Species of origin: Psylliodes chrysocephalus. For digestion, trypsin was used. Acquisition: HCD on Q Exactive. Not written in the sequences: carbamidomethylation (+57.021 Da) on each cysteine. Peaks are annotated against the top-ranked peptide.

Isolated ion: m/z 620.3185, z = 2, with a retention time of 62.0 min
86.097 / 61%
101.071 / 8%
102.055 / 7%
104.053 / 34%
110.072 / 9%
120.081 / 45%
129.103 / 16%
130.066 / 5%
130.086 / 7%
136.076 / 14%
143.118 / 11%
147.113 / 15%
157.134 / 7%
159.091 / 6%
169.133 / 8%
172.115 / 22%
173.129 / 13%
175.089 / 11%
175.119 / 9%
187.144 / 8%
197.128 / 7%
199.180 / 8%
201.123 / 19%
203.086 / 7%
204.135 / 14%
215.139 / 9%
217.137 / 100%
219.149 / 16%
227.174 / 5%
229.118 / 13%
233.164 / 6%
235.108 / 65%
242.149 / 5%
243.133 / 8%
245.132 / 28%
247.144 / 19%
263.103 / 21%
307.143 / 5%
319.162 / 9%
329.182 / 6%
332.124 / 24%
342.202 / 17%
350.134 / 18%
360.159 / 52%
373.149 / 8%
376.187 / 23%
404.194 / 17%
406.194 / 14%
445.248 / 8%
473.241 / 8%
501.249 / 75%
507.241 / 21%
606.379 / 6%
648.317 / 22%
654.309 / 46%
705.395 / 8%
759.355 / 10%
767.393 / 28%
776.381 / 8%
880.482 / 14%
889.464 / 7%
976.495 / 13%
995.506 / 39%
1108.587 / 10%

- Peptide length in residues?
  Residue count: 11.

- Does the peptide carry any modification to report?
  No modification to report.

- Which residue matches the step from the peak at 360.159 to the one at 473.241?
  Gap 113.082: leucine or isoleucine (L/I), residue mass 113.084.

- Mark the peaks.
  147.113,y1 +K
204.135,y2 +G
319.162,y3 +D
406.194,y4 +S
507.241,y5 +T
654.309,y6 +F
767.393,y7 +I
880.482,y8 +L
995.506,y9 +D
1108.587,y10 +L
245.132,b2 +ML
360.159,b3 +D
473.241,b4 +L
129.103,y1-H2O
130.086,y1-NH3
217.137,a2
445.248,a4
199.180,LI-CO internal
201.123,LD-CO internal
227.174,LI internal
229.118,LD internal
342.202,LDL internal
86.097,imm L/I
104.053,imm M
120.081,imm F

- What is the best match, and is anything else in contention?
  MLDLIFTSDGK
ID confidence: secure, 99%
Other possibilities: none
Likely interfering peptide: DFSLQFPPCK, charge 2, m/z 619.80; its peaks: b2 263.103, y2 307.143, b3 350.134, y3 404.194, y4 501.249, y5 648.317, y6 776.381, y7 889.464, y8 976.495